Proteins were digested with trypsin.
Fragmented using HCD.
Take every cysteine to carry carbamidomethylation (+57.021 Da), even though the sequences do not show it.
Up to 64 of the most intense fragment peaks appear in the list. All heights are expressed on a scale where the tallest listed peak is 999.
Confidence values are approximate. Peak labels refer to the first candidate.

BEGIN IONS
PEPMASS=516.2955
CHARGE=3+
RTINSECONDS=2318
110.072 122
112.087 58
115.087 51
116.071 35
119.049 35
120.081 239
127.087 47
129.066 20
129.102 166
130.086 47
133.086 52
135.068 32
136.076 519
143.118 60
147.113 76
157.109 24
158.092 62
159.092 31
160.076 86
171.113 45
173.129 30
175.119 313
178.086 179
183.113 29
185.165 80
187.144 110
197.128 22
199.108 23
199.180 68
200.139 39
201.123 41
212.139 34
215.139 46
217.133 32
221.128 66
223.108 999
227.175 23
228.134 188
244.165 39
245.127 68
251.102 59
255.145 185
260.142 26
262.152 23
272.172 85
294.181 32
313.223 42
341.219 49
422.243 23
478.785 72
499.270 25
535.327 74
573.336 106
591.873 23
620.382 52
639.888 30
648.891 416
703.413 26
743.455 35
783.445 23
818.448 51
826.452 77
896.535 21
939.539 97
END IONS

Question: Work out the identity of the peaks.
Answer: immonium R-17 112.09; immonium Y 136.08; internal-GL-28 143.12; y1-18 157.11; y1-17 158.09; internal-GL 171.11; internal-LS-28 173.13; y1 175.12; internal-LS-18 183.11; internal-TL-28 187.14; internal-TL-18 197.13; internal-PT 199.11; internal-LI-28 199.18; internal-LN-28 200.14; internal-LS 201.12; internal-TL 215.14; a2 223.11; internal-LI 227.18; internal-LN 228.13; y2-17 245.13; b2 251.10; y2 262.15; internal-ILN 341.22; y7^2 422.24; y8^2 478.79; y9^2 535.33; y5 573.34; y10^2 591.87; y11^2 620.38; y12-18^2 639.89; y12^2 648.89; b8 818.45; y7-17 826.45; y8-17 939.54

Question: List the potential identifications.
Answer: {"SYGGLILNRPTLSR": "99%"}

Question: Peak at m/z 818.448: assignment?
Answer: m/z 818.448 is labelled b8, which refers to the first 8 residues (SYGGLILN), charge 1+.

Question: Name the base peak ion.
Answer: Assignment for m/z 223.108: a2, i.e. the first 2 residues (SY), charge 1+, minus CO.

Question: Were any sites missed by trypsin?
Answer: None present.

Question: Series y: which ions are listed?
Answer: y1, y2, y5, y7, y8, y9, y10, y11 and y12.